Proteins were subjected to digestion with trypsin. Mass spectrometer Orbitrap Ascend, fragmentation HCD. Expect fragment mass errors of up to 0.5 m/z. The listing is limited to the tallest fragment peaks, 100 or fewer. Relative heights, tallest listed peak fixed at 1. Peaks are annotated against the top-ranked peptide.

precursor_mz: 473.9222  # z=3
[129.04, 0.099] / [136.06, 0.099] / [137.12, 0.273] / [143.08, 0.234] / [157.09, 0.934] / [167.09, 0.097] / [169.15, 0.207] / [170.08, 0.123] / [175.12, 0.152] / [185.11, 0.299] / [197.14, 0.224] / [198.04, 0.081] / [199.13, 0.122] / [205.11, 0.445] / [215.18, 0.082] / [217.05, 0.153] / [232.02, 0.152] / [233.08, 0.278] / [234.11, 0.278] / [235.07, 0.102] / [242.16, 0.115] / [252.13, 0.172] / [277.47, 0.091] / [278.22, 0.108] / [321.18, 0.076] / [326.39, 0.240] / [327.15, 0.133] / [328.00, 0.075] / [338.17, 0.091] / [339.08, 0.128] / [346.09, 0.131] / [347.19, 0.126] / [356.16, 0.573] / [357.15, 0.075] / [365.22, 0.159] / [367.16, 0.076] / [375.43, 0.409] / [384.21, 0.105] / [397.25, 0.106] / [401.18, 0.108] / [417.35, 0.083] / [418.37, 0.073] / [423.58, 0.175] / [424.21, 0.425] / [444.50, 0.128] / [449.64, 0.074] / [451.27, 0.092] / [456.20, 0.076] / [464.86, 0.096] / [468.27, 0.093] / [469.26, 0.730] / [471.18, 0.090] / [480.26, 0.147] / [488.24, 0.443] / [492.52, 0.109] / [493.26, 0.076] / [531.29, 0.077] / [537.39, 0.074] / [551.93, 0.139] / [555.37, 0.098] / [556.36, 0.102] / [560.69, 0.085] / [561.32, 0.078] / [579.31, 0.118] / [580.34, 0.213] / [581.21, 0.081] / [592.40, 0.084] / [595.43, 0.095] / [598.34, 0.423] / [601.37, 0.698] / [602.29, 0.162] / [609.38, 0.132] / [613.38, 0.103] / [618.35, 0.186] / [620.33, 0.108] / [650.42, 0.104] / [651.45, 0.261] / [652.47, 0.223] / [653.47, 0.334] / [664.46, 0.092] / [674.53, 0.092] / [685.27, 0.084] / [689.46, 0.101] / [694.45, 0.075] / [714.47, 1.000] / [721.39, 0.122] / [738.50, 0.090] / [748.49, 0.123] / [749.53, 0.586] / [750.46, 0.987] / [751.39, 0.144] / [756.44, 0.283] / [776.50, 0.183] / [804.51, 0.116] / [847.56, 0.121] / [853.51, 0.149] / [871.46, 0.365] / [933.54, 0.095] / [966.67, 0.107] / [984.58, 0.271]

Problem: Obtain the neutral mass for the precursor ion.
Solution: Applying (m/z − 1.00728) × 3 yields 1418.745 Da.

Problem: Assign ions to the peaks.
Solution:
157.09 a2
167.09 b2-H2O or y1-H2O
185.11 y1 or b2
242.16 y2
338.17 y3-H2O
356.16 y3
357.15 y3 isotope
451.27 y4-H2O
469.26 y4
531.29 b5-H2O
580.34 y5-H2O
581.21 y5-H2O isotope
598.34 y5
618.35 y11^2 or b12^2
664.46 b6
721.39 b7
756.44 y7
871.46 y8
984.58 y9

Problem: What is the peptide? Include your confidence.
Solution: ALDK[+8.0142]LDGTEINGR[+10.0083]
Confidence: near certain, 99%
Close rivals: none

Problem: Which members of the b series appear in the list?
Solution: b6 and b7.